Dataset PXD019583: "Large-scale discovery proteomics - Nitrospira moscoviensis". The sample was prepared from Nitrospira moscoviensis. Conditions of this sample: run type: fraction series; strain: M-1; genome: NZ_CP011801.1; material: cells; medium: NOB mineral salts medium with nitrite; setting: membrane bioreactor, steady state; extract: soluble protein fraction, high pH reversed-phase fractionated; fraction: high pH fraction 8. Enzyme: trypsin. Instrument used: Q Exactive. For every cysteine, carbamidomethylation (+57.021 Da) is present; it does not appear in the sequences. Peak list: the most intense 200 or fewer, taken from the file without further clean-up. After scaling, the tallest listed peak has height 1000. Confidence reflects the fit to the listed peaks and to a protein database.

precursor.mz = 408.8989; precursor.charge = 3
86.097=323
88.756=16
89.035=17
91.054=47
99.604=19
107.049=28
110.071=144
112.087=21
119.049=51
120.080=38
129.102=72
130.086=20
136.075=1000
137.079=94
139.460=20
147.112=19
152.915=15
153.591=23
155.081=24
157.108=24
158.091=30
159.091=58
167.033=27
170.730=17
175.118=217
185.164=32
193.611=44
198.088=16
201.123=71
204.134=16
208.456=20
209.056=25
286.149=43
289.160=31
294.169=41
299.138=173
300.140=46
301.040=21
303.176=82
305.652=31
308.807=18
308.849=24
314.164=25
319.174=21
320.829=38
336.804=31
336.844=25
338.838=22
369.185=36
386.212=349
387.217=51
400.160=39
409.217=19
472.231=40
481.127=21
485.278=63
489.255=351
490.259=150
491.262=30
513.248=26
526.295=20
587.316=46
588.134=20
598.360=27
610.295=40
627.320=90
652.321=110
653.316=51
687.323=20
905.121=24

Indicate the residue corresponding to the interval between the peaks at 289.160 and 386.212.
A residue mass of 97.053, that of proline (P), matches the observed gap of 97.052.

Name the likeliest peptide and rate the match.
KVFDHLVPGGR (prob. 99%)

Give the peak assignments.
175.118 -> y_1 +R, 289.160 -> y_3 +GG, 386.212 -> y_4 +P, 193.611 -> y_4++, 485.278 -> y_5 +V, 598.360 -> y_6 +L, 627.320 -> b_5, 314.164 -> b_5++, 157.108 -> y_1-H2O, 158.091 -> y_1-NH3, 369.185 -> y_4-NH3, 610.295 -> b_5-NH3, 305.652 -> b_5-NH3++, 400.160 -> internal-FDH, 86.097 -> imm. L/I, 110.071 -> imm. H, 112.087 -> imm. R-NH3, 120.080 -> imm. F, 387.217 -> y_4 13C

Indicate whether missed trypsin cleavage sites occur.
Cleavage was missed after K1, for a total of 1.

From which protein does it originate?
Putative O-methyltransferase, family 2 (NITMOv2_3654, A0A0K2GGH7), residues 252 to 262.